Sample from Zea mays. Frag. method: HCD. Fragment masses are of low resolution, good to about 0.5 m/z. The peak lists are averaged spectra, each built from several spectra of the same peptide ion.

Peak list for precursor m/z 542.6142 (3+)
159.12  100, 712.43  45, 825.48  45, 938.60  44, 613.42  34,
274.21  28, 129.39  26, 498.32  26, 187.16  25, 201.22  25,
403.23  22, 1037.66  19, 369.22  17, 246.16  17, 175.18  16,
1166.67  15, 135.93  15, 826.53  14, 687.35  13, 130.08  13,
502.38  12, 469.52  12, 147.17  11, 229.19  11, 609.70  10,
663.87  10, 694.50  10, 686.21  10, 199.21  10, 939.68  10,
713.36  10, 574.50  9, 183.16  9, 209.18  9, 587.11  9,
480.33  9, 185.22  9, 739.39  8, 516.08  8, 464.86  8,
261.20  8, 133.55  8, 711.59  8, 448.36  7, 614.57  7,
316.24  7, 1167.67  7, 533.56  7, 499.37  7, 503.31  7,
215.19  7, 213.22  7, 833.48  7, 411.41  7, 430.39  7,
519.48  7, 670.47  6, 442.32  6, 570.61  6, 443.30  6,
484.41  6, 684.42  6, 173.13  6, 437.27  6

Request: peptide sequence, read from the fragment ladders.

The uncharged mass of the precursor at m/z 542.6142 (3+) is 1624.821 Da.

The y ladder begins at 19.018 (water plus a proton) and is read from the C-terminus:
y1 175.18: +156.16 = R
y3 369.22: +194.04 = a gap that could be G + H, or P + P
y4 498.32: +129.10 = E
y5 613.42: +115.10 = D
y6 712.43: +99.01 = V
y7 825.48: +113.05 = L/I
y8 938.60: +113.12 = L/I
y9 1037.66: +99.06 = V
y10 1166.67: +129.01 = E
Subtracting the last y ion from MH+: 459.16 = a gap of unknown composition

For the b series, read from the N-terminus and start from a proton (1.007):
b? 187.16: +186.15 = a gap that could be W, or A + D, or E + G, or S + V
b? 274.21: +87.05 = S

Across the two ladders, b 274.21 to the complement of y 1166.67: 185.96 = W

That gives {186.15}SWEVLLVDE{194.04}R; these steps do not settle the rest. L is written for L/I.

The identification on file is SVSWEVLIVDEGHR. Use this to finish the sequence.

SV accounts for the 186.15 gap (calc. 186.100).
GH accounts for the 194.04 gap (calc. 194.080).
The whole peptide comes to 1624.821 Da, against 1624.821 measured.

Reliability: 99%
Identified fragments: {"175.18": "y1", "369.22": "y3", "185.22": "y3++", "498.32": "y4", "613.42": "y5", "712.43": "y6", "825.48": "y7", "938.60": "y8", "1037.66": "y9", "519.48": "y9++", "1166.67": "y10", "187.16": "b2", "274.21": "b3", "480.33": "y4-H2O", "711.59": "y12-H2O++", "442.32": "b4-H2O", "670.47": "b6-H2O", "246.16": "a3", "159.12": "immonium W", "499.37": "y4 M+1", "614.57": "y5 M+1", "713.36": "y6 M+1", "826.53": "y7 M+1", "939.68": "y8 M+1", "1167.67": "y10 M+1"}